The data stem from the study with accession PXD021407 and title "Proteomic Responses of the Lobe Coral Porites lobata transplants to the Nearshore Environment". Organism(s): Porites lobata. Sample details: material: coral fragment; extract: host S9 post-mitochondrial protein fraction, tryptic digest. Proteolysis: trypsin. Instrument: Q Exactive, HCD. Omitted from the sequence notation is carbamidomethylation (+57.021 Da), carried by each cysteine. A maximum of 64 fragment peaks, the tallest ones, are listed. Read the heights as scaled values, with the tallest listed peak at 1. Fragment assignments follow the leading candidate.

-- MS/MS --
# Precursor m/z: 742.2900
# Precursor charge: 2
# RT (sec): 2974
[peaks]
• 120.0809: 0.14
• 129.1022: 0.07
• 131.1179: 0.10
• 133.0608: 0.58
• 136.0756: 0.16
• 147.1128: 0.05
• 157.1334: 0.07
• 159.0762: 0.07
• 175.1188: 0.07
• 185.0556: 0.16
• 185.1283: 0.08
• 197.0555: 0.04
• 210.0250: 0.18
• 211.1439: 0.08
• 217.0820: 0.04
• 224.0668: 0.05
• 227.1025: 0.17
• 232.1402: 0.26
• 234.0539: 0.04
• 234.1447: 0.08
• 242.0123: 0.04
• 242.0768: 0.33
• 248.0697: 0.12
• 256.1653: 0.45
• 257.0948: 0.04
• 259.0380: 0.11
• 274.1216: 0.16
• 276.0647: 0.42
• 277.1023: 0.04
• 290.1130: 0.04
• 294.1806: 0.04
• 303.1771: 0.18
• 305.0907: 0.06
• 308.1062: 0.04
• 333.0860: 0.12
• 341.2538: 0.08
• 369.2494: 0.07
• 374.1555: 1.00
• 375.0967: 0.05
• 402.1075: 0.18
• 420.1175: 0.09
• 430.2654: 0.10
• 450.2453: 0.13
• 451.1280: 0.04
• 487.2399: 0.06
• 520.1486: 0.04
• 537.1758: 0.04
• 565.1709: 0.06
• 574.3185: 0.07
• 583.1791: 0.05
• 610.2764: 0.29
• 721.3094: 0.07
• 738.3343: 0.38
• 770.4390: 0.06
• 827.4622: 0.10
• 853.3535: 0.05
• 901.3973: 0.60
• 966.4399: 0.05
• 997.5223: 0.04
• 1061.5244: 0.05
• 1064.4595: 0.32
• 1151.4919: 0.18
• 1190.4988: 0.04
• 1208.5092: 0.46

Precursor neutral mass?
1482.565 Da, which is the difference m/z − 1.00728 multiplied by 2.

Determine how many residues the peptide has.
Number of residues: 12.

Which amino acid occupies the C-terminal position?
It is arginine (R).

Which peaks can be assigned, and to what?
120.0809	imm(F)
136.0756	imm(Y)
175.1188	y(1)
232.1402	y(2)
248.0697	a(2)
276.0647	b(2)
303.1771	y(3)
305.0907	a(3)
308.1062	int. CF
333.0860	b(3)
402.1075	b(4)-H2O
420.1175	b(4)
450.2453	y(4)
565.1709	b(5)-H2O
583.1791	b(5)
610.2764	y(5)
721.3094	y(6)-NH3
738.3343	y(6)
901.3973	y(7)
1064.4595	y(8)
1151.4919	y(9)
1190.4988	y(10)-H2O
1208.5092	y(10)

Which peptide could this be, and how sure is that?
{"DCGSYYQCFAGR": "99%"}

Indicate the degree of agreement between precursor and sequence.
The m/z should be 742.2901 in theory, so the error is -0.1 ppm.

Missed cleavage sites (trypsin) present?
No missed sites.

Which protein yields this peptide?
Chitin-binding type-2 domain-containing protein (PLOB_00042352, A0ABN8SCC5), residues 125 to 136; number of other genes with the same peptide: 1.

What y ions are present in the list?
y1, y2, y3, y4, y5, y6, y7, y8, y9 and y10.